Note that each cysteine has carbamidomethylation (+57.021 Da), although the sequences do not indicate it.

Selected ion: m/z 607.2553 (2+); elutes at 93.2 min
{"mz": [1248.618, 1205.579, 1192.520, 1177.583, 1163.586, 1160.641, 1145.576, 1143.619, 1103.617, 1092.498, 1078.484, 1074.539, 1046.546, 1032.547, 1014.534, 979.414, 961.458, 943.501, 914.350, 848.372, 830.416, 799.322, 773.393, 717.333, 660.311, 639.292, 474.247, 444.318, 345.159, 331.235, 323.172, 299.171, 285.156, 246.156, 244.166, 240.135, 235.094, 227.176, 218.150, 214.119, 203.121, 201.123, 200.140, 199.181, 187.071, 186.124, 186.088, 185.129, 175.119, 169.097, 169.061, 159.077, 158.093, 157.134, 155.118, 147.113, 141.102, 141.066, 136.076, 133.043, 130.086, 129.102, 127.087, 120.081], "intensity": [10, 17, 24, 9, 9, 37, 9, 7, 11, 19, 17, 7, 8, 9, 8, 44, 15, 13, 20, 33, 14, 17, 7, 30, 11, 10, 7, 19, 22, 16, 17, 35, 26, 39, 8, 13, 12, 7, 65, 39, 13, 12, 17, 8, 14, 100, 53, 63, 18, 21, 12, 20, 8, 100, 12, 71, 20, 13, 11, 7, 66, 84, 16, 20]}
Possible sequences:
#1 DALDCMFDAR - 90%
Molecular formula: C49H76N14O18S2
Monoisotopic mass: 1212.4903 Da
Intensity explained: 12%
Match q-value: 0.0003
Neutral mass: 1212.496 Da
Stretches of unproven order: D1-A2, M6-D8
Peak labels: 246.156 = y2 | 914.350 = y7 | 159.077 = a2 | 120.081 = immonium F | 175.119 = y1 | 799.322 = y6 | 187.071 = b2 | 169.061 = b2-H2O | 639.292 = y5 | 158.093 = y1-NH3 | 133.043 = immonium C(cam)
Probably mixed in: LANVMMGPYRQDLLAK (3+, m/z 607.33): 147.113 = y1 | 185.129 = b2 | 218.150 = y2 | 299.171 = b3 | 331.235 = y3 | 444.318 = y4 | 1103.617 = y9 | 1160.641 = y10

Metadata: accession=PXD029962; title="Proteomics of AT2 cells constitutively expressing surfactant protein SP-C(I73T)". Species of origin: Mus musculus. Recorded for this sample: strain: C57BL/6J; material: isolated lung alveolar type 2 cells; genotype: Sftpc I73T knock-in (I73T/CreERT). Digested with trypsin. Measured on Q Exactive HF (HCD).